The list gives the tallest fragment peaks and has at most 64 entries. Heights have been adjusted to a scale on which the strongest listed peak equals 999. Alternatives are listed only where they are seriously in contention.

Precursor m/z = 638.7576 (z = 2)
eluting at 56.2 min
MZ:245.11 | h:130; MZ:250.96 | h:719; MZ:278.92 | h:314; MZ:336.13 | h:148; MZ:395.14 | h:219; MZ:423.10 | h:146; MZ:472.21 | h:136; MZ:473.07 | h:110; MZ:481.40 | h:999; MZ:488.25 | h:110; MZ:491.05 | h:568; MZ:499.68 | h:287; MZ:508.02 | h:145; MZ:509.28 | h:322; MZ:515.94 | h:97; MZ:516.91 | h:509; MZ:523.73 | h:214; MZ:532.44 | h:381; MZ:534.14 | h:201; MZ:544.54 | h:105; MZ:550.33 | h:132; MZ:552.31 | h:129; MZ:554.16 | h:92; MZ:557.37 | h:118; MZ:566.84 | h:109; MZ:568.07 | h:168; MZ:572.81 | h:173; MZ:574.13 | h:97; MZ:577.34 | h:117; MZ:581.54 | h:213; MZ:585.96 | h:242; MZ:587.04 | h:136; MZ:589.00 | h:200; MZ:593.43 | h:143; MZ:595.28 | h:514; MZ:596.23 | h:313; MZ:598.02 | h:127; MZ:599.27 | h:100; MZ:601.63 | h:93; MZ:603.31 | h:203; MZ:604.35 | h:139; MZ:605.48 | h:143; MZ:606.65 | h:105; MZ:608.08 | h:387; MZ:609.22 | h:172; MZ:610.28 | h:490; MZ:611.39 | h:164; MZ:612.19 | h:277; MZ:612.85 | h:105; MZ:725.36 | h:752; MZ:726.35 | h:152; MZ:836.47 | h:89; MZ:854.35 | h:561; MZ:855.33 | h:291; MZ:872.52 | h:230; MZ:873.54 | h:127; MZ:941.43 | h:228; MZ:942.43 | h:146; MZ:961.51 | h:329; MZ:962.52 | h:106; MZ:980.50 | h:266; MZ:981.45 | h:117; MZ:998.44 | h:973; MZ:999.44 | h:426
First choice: DYGSEDTNGYR - 99%
Modifications: none; Elemental formula: C52H73N15O23; Mass error: +0.2 ppm; Backbone bonds with an ion: 6 of 10; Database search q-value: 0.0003
Fragment matches: 336.13 [b3] | 395.14 [y3 or a4] | 423.10 [b4] | 499.68 [y9++] | 509.28 [y4] | 534.14 [b5-H2O] | 552.31 [b5] | 610.28 [y5] | 611.39 [y5 M+1] | 725.36 [y6] | 726.35 [y6 M+1] | 854.35 [y7] | 855.33 [y7 M+1] | 941.43 [y8] | 942.43 [y8 M+1] | 998.44 [y9] | 999.44 [y9 M+1]

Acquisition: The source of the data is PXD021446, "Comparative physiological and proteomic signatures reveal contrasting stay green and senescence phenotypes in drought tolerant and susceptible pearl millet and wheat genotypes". The study covers Triticum aestivum and [Pennisetum] glaucum subsp. monodii. Conditions of this sample: extract: total protein, SDS-PAGE pre-fractionated, in-gel tryptic digest. Peptides were generated by digestion with trypsin. Instrument: LTQ Orbitrap Elite, CID. Expect fragment mass errors of up to 0.5 m/z.